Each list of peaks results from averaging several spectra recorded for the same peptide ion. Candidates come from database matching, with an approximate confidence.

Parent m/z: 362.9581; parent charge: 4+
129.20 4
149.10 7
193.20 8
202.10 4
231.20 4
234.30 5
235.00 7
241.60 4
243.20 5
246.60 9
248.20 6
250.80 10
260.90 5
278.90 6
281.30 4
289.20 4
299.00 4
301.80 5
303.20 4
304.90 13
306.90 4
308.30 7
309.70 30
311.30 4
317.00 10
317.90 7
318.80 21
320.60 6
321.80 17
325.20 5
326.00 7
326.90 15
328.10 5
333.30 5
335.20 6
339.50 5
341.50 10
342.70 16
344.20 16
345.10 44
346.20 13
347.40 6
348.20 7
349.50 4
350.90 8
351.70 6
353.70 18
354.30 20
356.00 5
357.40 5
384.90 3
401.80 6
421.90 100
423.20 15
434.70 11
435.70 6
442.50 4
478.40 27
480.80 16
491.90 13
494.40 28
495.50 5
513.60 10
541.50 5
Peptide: KEERADLIAYLK
Probability correct: 85%
Competing matches: another sequence or form - 15%
Molecular formula: C65H109N17O20; Calculated monoisotopic mass: 1447.8035 Da; Source protein: Cytochrome c (CYCS, P99999); Organism: Homo sapiens; Residues the ladder does not order: K1-L7, Y10-K12
Ion assignments: b(7)^2+ (421.90), y(3) (423.20), b(8)^2+ (478.40), y(4) (494.40), y(4) 13C (495.50)

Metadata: Biological source: Homo sapiens. The data were collected using CID fragmentation. Fragment tolerance: 0.5 m/z.